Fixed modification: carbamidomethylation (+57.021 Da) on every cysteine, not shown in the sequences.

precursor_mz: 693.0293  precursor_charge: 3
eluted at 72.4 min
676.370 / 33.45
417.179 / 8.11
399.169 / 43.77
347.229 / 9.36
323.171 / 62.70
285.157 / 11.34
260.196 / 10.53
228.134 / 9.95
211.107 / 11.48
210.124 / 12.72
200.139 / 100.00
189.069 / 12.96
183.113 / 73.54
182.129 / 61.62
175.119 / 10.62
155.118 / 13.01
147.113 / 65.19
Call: QVGMVFQRPNPFPTMSIK (confidence 90%)
Mods: none
Molecular formula: C94H149N25O24S2
Calculated monoisotopic mass: 2076.0649 Da
Precursor mass error: +0.6 ppm
Backbone bonds with an ion: 6 of 17
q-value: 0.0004
Protein match: Phosphate import ATP-binding protein PstB (pstB, A0A4Y4B1N5)
Position in protein: 86-103
Measured neutral mass: 2076.066 Da
Residues whose order the peaks leave open: Q1-V2, M4-F12, P13-M15
Annotated peaks:
676.370 / 33.45 y6
417.179 / 8.11 internal-PTMS
399.169 / 43.77 b4-NH3
347.229 / 9.36 y3
323.171 / 62.70 n/a
285.157 / 11.34 b3
260.196 / 10.53 y2
228.134 / 9.95 b2
211.107 / 11.48 b2-NH3
210.124 / 12.72 b2-H2O
200.139 / 100.00 a2
189.069 / 12.96 internal-GM
183.113 / 73.54 n/a
182.129 / 61.62 n/a
175.119 / 10.62 n/a
155.118 / 13.01 n/a
147.113 / 65.19 y1

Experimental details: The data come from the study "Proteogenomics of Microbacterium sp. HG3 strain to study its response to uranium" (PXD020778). Sample from Microbacterium sp. Experimental condition: strain: HG3. The peptides come from proteins digested with trypsin. Instrument for these spectra: Q Exactive HF.